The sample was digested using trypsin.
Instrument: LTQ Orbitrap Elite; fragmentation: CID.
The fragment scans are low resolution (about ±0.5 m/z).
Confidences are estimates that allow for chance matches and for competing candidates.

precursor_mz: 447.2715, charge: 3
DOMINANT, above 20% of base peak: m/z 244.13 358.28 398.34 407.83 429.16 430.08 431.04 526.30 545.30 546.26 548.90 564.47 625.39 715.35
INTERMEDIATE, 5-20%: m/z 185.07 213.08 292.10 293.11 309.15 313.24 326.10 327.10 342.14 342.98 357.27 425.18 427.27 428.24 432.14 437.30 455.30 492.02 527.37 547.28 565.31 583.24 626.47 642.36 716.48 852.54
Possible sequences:
- VIEIAVK[Acetyl]GMLPK, confident
Calculated mass: 1338.7945 Da | Mass error: -1.4 ppm | Matched intensity: 65% | Order taken from the database: V1-I2, P11-K12
Fragment ions: 185.07 = a2 | 213.08 = b2 | 244.13 = y2 | 313.24 = b6²⁺ | 342.14 = b3 | 357.27 = y3 | 358.28 = y6²⁺ | 398.34 = b7²⁺ | 407.83 = y7²⁺ | 437.30 = b4-H2O | 455.30 = b4 | 526.30 = b5 | 527.37 = b5 M+1 | 545.30 = y5 | 546.26 = y5 M+1 | 548.90 = b10²⁺ | 564.47 = y10²⁺ | 625.39 = b6 | 626.47 = b6 M+1 | 715.35 = y6 | 716.48 = y6 M+1 | 852.54 = b8